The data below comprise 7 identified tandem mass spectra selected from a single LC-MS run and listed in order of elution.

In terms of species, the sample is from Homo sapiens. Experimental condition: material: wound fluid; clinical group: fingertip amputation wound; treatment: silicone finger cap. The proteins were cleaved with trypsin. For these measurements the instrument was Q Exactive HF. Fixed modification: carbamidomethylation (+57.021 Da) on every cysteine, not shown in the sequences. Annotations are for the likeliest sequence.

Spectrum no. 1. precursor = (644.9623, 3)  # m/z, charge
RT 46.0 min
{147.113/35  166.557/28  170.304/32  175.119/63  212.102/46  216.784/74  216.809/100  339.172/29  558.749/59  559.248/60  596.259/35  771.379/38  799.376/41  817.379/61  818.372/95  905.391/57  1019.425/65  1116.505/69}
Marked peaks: 818.372 (y7); 1116.505 (y10); 1019.425 (y9); 175.119 (y1); 817.379 (b7); 559.248 (y10(2+) isotope); 558.749 (y10(2+)); 905.391 (y8); 212.102 (internal PN); 799.376 (b7-18)
Candidates, best first: {"KDNCVTVPNSGQEDVDR": "90%"}

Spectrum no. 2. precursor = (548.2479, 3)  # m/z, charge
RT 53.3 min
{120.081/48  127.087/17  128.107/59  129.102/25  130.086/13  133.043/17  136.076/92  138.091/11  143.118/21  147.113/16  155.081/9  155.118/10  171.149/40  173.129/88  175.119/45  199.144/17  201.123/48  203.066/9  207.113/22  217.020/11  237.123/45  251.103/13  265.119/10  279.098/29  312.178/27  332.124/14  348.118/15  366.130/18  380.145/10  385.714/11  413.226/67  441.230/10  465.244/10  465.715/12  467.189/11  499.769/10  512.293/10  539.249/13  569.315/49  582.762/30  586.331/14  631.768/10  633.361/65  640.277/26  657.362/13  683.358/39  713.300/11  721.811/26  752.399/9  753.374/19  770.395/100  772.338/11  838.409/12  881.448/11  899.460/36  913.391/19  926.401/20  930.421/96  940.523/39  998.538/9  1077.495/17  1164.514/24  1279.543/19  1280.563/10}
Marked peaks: 770.395 (y7); 930.421 (y8); 136.076 (immonium Y); 173.129 (a2); 413.226 (y3); 569.315 (y5); 201.123 (b2); 120.081 (immonium F); 237.123 (internal TY-28); 175.119 (y1); 683.358 (y6); 582.762 (y10(2+)); 279.098 (internal YD); 312.178 (y2); 721.811 (y12(2+)); 640.277 (y11(2+)); 1164.514 (y10); 207.113 (y3(2+)); 913.391 (y8-17); 1279.543 (y11); 753.374 (y7-17); 366.130 (internal YDS); 1077.495 (y9); 133.043 (immonium C(cam)); 348.118 (internal YDS-18); 539.249 (y9(2+)); 251.103 (internal YD-28); 465.715 (y8(2+)); 772.338 (y13(2+)); 512.293 (y4); 631.768 (y11-17(2+)); 265.119 (internal TY); 380.145 (internal TYD); 203.066 (internal DS)
Candidates, best first: {"VTYDSFCSNGVTHR": "99%"}

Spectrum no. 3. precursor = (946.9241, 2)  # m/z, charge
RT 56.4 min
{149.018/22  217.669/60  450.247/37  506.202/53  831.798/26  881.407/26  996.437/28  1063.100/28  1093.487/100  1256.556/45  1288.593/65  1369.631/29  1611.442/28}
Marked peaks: 1093.487 (y9); 506.202 (b5-18); 1256.556 (y10); 450.247 (y3); 1369.631 (y11); 996.437 (y8); 881.407 (y7)
Candidates, best first: {"EHEGAIYPDNTTDFQR": "90%"}

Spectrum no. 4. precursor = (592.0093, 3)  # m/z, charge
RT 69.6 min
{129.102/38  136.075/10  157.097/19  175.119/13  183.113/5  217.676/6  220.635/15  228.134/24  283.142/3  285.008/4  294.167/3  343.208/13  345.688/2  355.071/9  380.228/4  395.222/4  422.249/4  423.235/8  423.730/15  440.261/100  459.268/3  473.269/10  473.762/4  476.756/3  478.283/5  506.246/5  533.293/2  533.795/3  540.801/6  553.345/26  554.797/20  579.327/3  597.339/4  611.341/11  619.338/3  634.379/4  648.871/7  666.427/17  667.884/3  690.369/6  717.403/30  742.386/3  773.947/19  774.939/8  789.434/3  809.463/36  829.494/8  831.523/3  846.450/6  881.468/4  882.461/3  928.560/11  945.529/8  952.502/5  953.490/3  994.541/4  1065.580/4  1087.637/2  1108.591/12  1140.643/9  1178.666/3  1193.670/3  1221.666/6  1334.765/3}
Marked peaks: 440.261 (y4); 129.102 (a2); 809.463 (y14(2+)); 717.403 (y12(2+)); 553.345 (y5); 228.134 (b3); 554.797 (b10(2+)); 157.097 (b2); 773.947 (y13(2+)); 666.427 (y6); 423.730 (b8(2+)); 220.635 (y4(2+)); 343.208 (y3); 175.119 (y1); 1108.591 (b10); 928.560 (y8); 611.341 (b11(2+)); 136.075 (immonium Y); 473.269 (b9(2+)); 1140.643 (y10); 829.494 (y7); 423.235 (y4-17); 945.529 (b9); 648.871 (y11(2+)); 846.450 (b8); 1221.666 (b11); 506.246 (internal HRPD); 478.283 (b5); 422.249 (y4-18); 634.379 (b6); 294.167 (internal HR); 1193.670 (a11); 1334.765 (b12); 667.884 (b12(2+))
Candidates, best first: {"GVALHRPDVYLLPPAR": "99%"}

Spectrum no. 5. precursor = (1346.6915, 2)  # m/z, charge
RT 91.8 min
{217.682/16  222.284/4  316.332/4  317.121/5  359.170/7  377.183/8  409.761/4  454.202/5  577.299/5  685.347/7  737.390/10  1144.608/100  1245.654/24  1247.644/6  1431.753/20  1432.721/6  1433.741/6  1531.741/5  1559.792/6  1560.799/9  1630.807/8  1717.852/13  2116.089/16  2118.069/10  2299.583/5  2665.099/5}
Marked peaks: 1144.608 (y10); 1245.654 (y11); 1431.753 (y12); 2116.089 (y19); 1717.852 (y15); 737.390 (y6); 1560.799 (y13 isotope); 1630.807 (y14); 377.183 (b3); 359.170 (b3-18); 1559.792 (y13); 1531.741 (b14-17); 577.299 (b5)
Candidates, best first: {"FTQVTPTSLSAQWTPPNVQLTGYR": "90%"}

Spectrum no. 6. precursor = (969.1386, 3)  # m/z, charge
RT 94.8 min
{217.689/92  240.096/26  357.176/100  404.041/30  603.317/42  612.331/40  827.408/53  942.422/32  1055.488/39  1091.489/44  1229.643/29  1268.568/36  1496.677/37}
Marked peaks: 357.176 (b3); 827.408 (y7); 603.317 (y5); 612.331 (b6); 1055.488 (y17(2+)); 1496.677 (y12); 1268.568 (y10); 942.422 (y8)
Candidates, best first: {"VEQIAAIAQELNELDYYDSHNVNTR": "90%"}

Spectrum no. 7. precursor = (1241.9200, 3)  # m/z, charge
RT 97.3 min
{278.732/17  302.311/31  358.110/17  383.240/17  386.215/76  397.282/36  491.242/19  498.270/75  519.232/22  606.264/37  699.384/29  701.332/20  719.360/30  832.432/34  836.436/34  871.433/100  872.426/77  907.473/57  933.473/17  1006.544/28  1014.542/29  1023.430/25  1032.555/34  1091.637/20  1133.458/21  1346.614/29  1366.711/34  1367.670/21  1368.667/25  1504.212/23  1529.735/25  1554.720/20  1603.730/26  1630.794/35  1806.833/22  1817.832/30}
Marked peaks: 871.433 (y15-18(2+)); 386.215 (y3); 907.473 (y8); 606.264 (b5); 1630.794 (y14); 836.436 (y7); 832.432 (b7); 1366.711 (y12); 1032.555 (b9); 719.360 (b6); 699.384 (y6); 1014.542 (b9-18); 1346.614 (y23(2+)); 1006.544 (y9); 1529.735 (y13); 1806.833 (b15); 519.232 (b4); 701.332 (b6-18); 491.242 (a4); 933.473 (b8)
Candidates, best first: {"YFAHSILTVSEEEWNTGETYTCVVAHEALPNR": "90%"}